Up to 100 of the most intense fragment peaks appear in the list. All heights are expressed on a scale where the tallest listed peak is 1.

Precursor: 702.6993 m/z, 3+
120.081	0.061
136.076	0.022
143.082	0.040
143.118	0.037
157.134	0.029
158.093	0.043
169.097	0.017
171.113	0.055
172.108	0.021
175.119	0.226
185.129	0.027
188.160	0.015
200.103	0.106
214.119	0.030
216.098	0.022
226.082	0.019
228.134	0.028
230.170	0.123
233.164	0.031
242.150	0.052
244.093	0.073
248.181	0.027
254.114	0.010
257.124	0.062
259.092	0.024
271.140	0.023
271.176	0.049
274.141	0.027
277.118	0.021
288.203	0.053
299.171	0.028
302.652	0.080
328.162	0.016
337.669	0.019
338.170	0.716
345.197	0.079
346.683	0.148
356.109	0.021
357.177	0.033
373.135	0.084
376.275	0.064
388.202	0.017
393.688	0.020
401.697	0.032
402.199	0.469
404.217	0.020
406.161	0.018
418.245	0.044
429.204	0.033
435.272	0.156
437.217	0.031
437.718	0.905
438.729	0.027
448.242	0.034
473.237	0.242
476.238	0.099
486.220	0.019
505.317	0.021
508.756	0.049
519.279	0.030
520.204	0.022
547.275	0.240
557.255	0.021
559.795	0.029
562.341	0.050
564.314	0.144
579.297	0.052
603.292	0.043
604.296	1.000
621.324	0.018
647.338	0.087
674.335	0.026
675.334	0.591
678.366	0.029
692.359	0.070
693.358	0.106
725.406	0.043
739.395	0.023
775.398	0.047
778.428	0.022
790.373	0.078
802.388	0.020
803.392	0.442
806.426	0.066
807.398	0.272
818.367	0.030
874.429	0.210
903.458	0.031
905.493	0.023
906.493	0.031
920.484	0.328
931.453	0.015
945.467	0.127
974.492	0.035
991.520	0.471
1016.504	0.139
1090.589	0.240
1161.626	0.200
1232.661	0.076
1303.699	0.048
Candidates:
#1 (tmt)-DMAGAQAAAVALNEEFLR - 99%
Mods: a TMT 6/10/11-plex tag on the N-terminus
Monoisotopic mass: 2105.0778 Da
Precursor mass error: -0.8 ppm
Backbone bonds with an ion: 17 of 17
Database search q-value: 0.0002
Protein match: Desmoglein-2 (DSG2, Q14126)
Neutral mass: 2105.076 Da
Peak assignments:
  120.081 Imm-F
  143.082 int. AA
  143.118 int. AV-CO
  157.134 int. AL-CO
  158.093 y1-NH3
  171.113 int. AV
  172.108 int. AQ-CO
  175.119 y1
  185.129 int. AL
  200.103 int. AQ
  214.119 int. AAA
  216.098 int. NE-CO
  226.082 int. NE-H2O
  228.134 int. LN
  230.170 cleaved tag
  242.150 int. AAV
  244.093 int. NE
  257.124 int. GAQ
  259.092 int. EE
  271.140 int. AQA
  271.176 y2-NH3
  277.118 int. EF
  288.203 y2
  299.171 int. ALN
  328.162 int. AGAQ
  345.197 b1
  357.177 int. LNE
  373.135 int. NEE
  406.161 int. EEF
  418.245 y3-NH3
  435.272 y3
  448.242 a2
  476.238 b2
  486.220 int. LNEE
  519.279 a3
  520.204 int. NEEF
  547.275 b3
  564.314 y4
  604.296 b4
  647.338 a5
  675.334 b5
  693.358 y5
  775.398 a6
  790.373 y6-NH3
  803.392 b6
  807.398 y6
  874.429 b7
  903.458 y7-NH3
  920.484 y7
  945.467 b8
  974.492 y8-NH3
  991.520 y8
  1016.504 b9
  1090.589 y9
  1161.626 y10
  1232.661 y11
  1303.699 y12
Likely interfering peptide: (tmt)-FSDVQVLC(cam)SLYGEK(tmt)/3 at m/z 701.71, with y1 376.275, y2 505.317, y3 562.341, b3 579.297, b4 678.366, y4 725.406, b5 806.426, b6 905.493

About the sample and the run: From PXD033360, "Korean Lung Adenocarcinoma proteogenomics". Sample: Homo sapiens. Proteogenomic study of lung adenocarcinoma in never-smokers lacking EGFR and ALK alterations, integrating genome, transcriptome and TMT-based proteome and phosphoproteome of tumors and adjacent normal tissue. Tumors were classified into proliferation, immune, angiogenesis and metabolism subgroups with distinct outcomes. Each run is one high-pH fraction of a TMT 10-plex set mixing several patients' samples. Peptides were generated by digestion with trypsin. The instrument was Q Exactive, and the fragmentation method was HCD.